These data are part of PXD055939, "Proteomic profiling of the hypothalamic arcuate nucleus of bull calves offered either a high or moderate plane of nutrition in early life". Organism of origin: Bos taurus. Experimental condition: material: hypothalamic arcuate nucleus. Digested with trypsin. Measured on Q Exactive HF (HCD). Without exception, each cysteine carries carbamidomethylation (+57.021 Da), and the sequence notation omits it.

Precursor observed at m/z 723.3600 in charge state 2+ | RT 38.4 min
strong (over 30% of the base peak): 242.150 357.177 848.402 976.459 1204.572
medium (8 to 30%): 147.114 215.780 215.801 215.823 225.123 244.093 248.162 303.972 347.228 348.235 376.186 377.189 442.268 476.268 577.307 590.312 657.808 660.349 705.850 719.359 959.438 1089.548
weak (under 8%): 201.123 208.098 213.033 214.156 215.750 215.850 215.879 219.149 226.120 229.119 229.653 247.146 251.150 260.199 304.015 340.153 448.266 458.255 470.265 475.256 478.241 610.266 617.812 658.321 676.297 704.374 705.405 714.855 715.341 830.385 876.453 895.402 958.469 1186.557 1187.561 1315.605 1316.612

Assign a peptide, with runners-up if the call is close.
  LQDLQEENESLK (99%)

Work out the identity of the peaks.
147.114 [y1] | 201.123 [internal-SL] | 214.156 [a2] | 225.123 [b2-17] | 229.119 [internal-DL] | 242.150 [b2] | 244.093 [internal-QD] | 260.199 [y2] | 340.153 [b3-17] | 347.228 [y3] | 357.177 [b3] | 442.268 [a4] | 458.255 [y4-18] | 470.265 [b4] | 476.268 [y4] | 590.312 [y5] | 657.808 [y11-18(2+)] | 714.855 [prec-17(2+)] | 719.359 [y6] | 830.385 [y7-18] | 848.402 [y7] | 959.438 [y8-17] | 976.459 [y8] | 1089.548 [y9] | 1186.557 [y10-18] | 1187.561 [y10-17] | 1204.572 [y10] | 1315.605 [y11-17] | 1316.612 [y11-17 M+1]

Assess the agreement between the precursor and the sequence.
Referenced to the computed m/z of 723.3596, the error is +0.6 ppm.

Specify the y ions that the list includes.
y1, y2, y3, y4, y5, y6, y7, y8, y9 and y10.